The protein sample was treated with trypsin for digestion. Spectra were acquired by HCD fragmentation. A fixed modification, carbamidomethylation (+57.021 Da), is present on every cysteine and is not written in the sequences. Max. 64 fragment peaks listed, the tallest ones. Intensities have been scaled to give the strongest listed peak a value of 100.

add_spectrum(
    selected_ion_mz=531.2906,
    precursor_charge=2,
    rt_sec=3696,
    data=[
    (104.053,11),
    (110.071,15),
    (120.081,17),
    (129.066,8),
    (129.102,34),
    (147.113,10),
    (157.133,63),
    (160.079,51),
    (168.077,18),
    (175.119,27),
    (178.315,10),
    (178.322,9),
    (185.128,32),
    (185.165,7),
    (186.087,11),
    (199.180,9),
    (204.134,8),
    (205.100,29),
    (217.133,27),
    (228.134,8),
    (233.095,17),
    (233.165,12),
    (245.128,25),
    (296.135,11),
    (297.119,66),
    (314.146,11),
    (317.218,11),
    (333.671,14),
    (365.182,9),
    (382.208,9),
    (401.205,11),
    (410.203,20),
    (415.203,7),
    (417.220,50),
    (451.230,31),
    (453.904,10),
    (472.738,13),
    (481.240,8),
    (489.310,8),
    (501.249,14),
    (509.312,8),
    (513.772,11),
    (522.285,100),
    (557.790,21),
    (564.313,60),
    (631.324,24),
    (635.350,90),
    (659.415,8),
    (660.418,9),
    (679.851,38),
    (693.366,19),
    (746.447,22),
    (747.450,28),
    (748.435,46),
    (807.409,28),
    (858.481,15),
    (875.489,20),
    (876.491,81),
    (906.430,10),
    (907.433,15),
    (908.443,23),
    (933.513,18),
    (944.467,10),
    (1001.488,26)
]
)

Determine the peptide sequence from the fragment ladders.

The neutral mass of the precursor (m/z 531.2906, 2+) is 1060.567 Da.

y ions: C-terminus first, starting mass water plus a proton (19.018):
y1 175.119: +156.101 = R
y3 451.230: +276.111 = a gap (could be E + F, in either order)
y4 564.313: +113.083 = L/I
y5 635.350: +71.037 = A
y6 748.435: +113.085 = L/I
y7 876.491: +128.056 = Q
y8 933.513: +57.022 = G
Difference between MH+ and the last y ion: 128.06 = Q

We read the b series from the N-terminus, starting from a proton (1.007):
b2 186.087: +185.080 = a gap (could be A + N, or G + Q, in either order)
b3 314.146: +128.059 = Q

These steps get as far as QGQLAL(276.111 Da)R, leaving the gaps open. Any L could be I.

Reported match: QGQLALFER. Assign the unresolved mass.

The gap of 276.111 is FE, calculated 276.111.
Its calculated mass is 1060.567 Da, and the precursor gives 1060.567.

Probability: 99%
Marked peaks:
mz,ion
120.081,immonium F
157.133,internal-LA-CO
168.077,b2-H2O
175.119,y1
185.128,internal-LA
186.087,b2
296.135,b3-H2O
297.119,b3-NH3
314.146,b3
410.203,b4-NH3
451.230,y3
481.240,b5-NH3
522.285,precursor-H2O^2
564.313,y4
635.350,y5
748.435,y6
858.481,y7-H2O
876.491,y7
933.513,y8